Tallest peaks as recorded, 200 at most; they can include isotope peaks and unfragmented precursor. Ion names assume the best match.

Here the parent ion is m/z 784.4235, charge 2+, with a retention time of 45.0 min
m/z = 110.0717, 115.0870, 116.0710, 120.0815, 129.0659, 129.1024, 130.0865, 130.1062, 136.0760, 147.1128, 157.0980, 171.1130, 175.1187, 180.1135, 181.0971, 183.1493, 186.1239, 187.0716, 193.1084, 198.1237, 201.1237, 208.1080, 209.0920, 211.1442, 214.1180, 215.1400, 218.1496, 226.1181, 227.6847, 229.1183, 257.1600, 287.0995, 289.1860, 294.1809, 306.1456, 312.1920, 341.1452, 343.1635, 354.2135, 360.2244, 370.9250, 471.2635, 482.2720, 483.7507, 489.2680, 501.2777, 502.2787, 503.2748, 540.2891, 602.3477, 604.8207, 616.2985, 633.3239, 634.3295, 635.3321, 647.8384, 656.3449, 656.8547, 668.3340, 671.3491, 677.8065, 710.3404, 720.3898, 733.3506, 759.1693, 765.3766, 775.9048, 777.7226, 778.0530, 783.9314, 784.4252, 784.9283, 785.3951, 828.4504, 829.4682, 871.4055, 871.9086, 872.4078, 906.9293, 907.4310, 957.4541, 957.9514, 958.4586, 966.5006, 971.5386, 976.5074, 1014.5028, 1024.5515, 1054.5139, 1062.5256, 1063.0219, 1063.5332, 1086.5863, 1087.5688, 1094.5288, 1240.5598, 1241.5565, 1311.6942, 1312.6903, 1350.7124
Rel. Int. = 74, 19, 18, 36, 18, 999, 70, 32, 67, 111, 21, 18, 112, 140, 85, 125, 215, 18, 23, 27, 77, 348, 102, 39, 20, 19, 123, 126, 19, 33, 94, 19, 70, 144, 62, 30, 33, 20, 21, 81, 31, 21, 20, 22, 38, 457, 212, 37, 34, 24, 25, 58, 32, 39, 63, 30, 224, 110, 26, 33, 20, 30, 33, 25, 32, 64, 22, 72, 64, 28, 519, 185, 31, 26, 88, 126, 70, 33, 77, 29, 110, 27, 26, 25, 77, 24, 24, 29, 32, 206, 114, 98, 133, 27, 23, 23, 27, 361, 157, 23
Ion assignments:
129.1024 → y1-H2O
784.4252 → precursor++
1311.6942 → y13
656.3449 → y13++
784.9283 → precursor++ iso1
1312.6903 → y13 iso1
1086.5863 → y11
218.1496 → y2
147.1128 → y1
257.1600 → b3
829.4682 → y8
360.2244 → y4
971.5386 → y10
201.1237 → y2-NH3
130.0865 → y1-NH3
289.1860 → y3
489.2680 → y5
540.2891 → b11++
341.1452 → int(PQD)
720.3898 → y14++
130.1062 → y1-H2O iso1
647.8384 → y13-NH3++
668.3340 → b7
604.8207 → b12++
966.5006 → b10
602.3477 → y6
1350.7124 → b14
483.7507 → b10++
775.9048 → precursor-NH3++
471.2635 → y5-H2O
354.2135 → b4
482.2720 → b5
214.1180 → int(AAA)
343.1635 → int(EAAA)
129.0659 → b2
Possible peptides:
1) AGKPQDAAQVLEAAAK - 99%
Mods: none | Bonds covered: 13 of 15 | Protein match: Transglycosylase SLT domain protein (MXAN_4034, Q1D560) | Residues: 137-152 | Neutral mass: 1566.832 Da

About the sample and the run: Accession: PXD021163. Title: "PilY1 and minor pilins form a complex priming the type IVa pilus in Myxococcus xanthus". The sample is from Myxococcus xanthus DK 1622. Sample details: strain: DK1622 derivative. Proteins were proteolysed with trypsin. Instrument: Q Exactive.